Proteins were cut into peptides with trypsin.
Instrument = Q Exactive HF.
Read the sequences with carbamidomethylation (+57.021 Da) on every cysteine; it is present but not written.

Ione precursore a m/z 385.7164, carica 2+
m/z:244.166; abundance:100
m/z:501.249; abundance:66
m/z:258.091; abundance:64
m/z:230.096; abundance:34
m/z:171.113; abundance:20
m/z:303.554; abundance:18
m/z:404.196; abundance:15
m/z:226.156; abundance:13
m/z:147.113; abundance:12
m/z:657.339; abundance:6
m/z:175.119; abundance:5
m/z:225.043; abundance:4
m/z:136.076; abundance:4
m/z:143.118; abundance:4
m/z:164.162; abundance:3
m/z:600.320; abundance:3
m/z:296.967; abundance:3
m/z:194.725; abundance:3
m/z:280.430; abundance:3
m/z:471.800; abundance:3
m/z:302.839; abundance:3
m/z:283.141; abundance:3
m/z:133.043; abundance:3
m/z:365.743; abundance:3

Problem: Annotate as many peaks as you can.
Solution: 147.113 (y1) | 244.166 (y2) | 404.196 (y3) | 501.249 (y4) | 600.320 (y5) | 657.339 (y6) | 171.113 (b2) | 226.156 (y2-H2O) | 143.118 (a2) | 230.096 (internal-PC-CO) | 258.091 (internal-PC) | 133.043 (imm C(cam))

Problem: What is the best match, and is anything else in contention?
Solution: LGVPCPK, probability 99%

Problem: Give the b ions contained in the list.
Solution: b2.

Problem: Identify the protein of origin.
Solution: Procollagen C-endopeptidase enhancer (PCOLCE, F6WZ69), residues 371 to 377.

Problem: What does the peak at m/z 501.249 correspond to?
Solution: The peak at m/z 501.249 belongs to y4, i.e. the last 4 residues (PCPK), charge 1+.

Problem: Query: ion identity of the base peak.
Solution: The peak at m/z 244.166 is assigned to y2, which represents the last 2 residues (PK), charge 1+.